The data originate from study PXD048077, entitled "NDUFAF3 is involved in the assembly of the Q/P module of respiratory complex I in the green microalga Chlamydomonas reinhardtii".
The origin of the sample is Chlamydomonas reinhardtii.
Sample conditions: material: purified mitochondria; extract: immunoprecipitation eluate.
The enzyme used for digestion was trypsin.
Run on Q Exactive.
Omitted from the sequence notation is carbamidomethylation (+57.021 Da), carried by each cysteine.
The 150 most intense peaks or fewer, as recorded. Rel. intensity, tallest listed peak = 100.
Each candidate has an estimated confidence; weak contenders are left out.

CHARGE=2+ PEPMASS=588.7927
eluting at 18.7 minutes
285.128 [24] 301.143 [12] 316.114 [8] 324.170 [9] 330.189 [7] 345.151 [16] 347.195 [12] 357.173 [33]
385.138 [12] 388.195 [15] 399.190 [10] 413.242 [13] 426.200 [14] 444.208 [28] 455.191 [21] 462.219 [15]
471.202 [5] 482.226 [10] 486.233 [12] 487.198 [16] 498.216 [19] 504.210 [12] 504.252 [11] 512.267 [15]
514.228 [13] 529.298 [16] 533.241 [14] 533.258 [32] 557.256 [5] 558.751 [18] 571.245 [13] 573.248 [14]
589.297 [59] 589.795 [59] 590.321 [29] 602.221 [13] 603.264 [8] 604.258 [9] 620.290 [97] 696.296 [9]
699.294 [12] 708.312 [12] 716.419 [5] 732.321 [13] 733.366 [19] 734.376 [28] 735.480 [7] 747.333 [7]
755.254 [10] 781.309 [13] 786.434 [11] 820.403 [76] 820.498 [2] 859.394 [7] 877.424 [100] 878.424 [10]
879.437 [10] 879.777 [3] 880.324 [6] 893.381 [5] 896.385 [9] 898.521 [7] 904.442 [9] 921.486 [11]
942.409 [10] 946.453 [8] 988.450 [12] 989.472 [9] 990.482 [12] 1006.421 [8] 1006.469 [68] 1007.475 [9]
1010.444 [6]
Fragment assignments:
mz,ion
877.424,y9
620.290,y6
820.403,y8
1006.469,y10
357.173,b4
533.258,y5
444.208,b5
733.366,y7
462.219,y4
426.200,b5-H2O
988.450,y10-H2O
347.195,y3
878.424,y9 M+1
1007.475,y10 M+1
603.264,y6-NH3
316.114,internal ADE
Peptide: GLEGSLSADEAK
Match probability: 0.99
Runners-up: none in contention
Modifications: none; Formula: C48H81N13O21; Theoretical neutral mass: 1175.5670 Da; Precursor mass error: +3.3 ppm; Source protein: Uncharacterized protein (CHLRE_07g338050v5, A8JCE9); Protein positions: 290-301; Organism: Chlamydomonas reinhardtii; Observed mass: 1175.571 Da; Residues whose order the peaks leave open: G1-L2, E10-K12